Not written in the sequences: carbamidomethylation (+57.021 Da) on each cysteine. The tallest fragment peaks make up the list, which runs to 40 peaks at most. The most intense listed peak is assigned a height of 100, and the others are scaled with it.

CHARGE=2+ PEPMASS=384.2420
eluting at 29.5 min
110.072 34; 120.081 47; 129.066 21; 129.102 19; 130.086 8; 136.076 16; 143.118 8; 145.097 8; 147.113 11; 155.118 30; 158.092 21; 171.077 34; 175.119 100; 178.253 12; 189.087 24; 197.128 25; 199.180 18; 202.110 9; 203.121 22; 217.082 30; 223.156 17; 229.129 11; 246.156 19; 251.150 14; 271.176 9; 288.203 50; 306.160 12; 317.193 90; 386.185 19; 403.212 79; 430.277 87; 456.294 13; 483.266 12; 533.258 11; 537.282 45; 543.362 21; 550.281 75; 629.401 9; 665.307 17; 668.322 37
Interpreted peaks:
175.119,y1
246.156,y2
430.277,y4
543.362,y5
158.092,y1-NH3
229.129,y2-NH3
197.128,a2
Best hit: [-17.0265]-QLLALAR (75%); else [-17.0265]-QLIAIAR (20%)
The I/L forms fit the peaks equally well.
Neutral mass: 766.469 Da

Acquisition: In terms of species, the sample is from Moorella thermoacetica ATCC 39073. Recorded for this sample: strain: ATCC 39073. The protease here was trypsin. Fragmentation was carried out by HCD, with Orbitrap Fusion Lumos as the instrument.